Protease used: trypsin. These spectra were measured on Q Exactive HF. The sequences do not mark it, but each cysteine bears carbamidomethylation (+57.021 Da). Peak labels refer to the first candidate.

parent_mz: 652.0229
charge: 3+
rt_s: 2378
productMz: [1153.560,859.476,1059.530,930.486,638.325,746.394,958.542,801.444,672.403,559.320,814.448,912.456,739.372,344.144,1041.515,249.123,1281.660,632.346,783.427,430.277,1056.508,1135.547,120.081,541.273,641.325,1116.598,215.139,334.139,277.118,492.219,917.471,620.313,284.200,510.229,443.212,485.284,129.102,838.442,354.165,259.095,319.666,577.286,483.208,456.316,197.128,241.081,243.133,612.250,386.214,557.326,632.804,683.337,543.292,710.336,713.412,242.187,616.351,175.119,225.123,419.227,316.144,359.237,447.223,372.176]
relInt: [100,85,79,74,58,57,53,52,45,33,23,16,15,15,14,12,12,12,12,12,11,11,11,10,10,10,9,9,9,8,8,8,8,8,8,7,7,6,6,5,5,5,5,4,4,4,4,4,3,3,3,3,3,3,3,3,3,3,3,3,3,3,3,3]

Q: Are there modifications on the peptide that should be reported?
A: Nope.

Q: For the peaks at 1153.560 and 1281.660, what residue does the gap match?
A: The gap amounts to 128.100; the matching residue is lysine (K) at residue mass 128.095.

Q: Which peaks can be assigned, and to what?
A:
541.273  y5
638.325  y6 +P
319.666  y6 2+
739.372  y7 +T
838.442  y8 +V
1056.508  y10 +SM
1153.560  y11 +P
577.286  y11 2+
1281.660  y12 +K
277.118  b2 +FE
334.139  b3 +G
447.223  b4 +I
129.102  y1-H2O
620.313  y6-H2O
1135.547  y11-H2O
249.123  a2
419.227  a4
492.219  internal PGAEH
120.081  immonium F

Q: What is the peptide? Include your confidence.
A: {"FEGILLKPSMVTPGAEHK": 0.99}

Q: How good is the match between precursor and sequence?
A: m/z calculated: 652.0204. Resulting error: +3.8 ppm.